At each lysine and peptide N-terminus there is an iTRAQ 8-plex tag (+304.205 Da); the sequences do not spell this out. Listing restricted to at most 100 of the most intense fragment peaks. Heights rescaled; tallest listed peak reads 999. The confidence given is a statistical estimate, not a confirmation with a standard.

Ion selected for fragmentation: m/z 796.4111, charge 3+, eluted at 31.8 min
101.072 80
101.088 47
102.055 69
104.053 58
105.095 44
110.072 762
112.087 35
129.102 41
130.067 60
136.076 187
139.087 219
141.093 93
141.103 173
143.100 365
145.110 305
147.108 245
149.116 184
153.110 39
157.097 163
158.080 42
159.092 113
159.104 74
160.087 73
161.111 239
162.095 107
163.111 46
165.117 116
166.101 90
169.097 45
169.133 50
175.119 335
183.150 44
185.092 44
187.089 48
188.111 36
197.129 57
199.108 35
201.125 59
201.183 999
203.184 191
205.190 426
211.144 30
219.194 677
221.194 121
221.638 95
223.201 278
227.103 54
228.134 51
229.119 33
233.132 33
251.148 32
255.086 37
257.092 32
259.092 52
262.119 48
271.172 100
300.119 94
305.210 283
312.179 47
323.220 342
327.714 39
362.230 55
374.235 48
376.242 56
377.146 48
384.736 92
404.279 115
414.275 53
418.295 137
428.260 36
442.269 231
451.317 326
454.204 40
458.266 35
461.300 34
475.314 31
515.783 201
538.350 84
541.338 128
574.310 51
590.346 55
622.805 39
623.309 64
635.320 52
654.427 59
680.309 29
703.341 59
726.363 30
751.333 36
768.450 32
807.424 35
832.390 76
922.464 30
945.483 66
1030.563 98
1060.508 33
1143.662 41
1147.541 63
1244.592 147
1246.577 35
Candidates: {"HVINFDLPSDIEEYVHR": "very high"}
Modifications: only the fixed ones
Elemental formula: C101[13C]7H163N28[15N]O32
Calculated mass: 2386.2224 Da
Stretches of unproven order: Y14-V15
Peak identities: immonium E = 102.055, immonium H = 110.072, immonium R-NH3 = 112.087, immonium Y = 136.076, y1 = 175.119, b1²⁺ = 221.638, b2²⁺ = 271.172, int(PSD) = 300.119, intact tag = 305.210, y2 = 312.179, b3²⁺ = 327.714, int(NFD) = 377.146, b4²⁺ = 384.736, a1 = 414.275, b1 = 442.269, b5²⁺ = 458.266, b6²⁺ = 515.783, b2 = 541.338, y4 = 574.310, y10²⁺ = 622.805, b3 = 654.427, y5 = 703.341, y6 = 832.390, y7 = 945.483, b6 = 1030.563, y8 = 1060.508, b7 = 1143.662, y9 = 1147.541, y10 = 1244.592

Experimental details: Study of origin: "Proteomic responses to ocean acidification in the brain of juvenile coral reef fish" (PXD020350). The sample material stems from Acanthochromis polyacanthus. Proteolysis was carried out with trypsin. Which instrument? Q Exactive HF.